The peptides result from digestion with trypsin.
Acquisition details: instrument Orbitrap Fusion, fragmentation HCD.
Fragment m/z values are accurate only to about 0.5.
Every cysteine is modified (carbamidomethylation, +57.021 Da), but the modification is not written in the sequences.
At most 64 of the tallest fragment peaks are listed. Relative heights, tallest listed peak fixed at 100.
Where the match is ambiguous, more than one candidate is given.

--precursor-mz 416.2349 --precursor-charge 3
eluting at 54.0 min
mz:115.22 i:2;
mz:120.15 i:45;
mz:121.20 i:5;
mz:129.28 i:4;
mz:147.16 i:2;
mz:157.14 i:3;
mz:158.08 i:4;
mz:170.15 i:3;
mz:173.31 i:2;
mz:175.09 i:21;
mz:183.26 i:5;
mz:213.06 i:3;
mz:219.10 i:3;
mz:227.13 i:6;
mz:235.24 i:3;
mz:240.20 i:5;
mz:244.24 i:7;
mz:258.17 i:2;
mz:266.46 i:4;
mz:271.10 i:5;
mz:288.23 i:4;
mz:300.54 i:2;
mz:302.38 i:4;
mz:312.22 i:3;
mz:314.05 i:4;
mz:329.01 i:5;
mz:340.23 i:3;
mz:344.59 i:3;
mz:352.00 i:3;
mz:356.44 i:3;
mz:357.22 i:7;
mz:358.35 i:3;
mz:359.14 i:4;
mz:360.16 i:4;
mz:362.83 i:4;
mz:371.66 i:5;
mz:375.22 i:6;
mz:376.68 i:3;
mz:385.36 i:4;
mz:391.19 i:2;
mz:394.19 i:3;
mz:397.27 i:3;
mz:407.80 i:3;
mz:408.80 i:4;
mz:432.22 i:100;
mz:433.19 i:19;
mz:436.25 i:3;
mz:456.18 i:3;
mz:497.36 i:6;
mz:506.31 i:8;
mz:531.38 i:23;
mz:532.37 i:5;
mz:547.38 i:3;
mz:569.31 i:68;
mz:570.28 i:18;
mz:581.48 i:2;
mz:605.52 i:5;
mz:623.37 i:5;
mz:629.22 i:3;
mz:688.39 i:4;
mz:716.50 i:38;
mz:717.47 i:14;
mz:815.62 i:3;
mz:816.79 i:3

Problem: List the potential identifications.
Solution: SRLPDFVGSLR
Probability: 99%

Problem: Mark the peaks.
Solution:
y1 175.09
y2 288.23
y3 375.22
y4 432.22
y5 531.38
y7²⁺ 397.27
b5 569.31
b6 716.50
y1-H2O 157.14
y1-NH3 158.08
b2-NH3 227.13
b4-H2O 436.25
immonium F 120.15
y4 13C 433.19
y5 13C 532.37
b5 13C 570.28
b6 13C 717.47

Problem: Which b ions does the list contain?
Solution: b5 and b6.

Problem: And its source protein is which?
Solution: Porin (KEC54_17605, A0A1P8QSD2), residues 270 to 280.

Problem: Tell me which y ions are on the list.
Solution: y1, y2, y3, y4, y5 and y7.

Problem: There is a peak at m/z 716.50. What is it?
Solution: What appears at m/z 716.50 is b6, namely the first 6 residues (SRLPDF), charge 1+.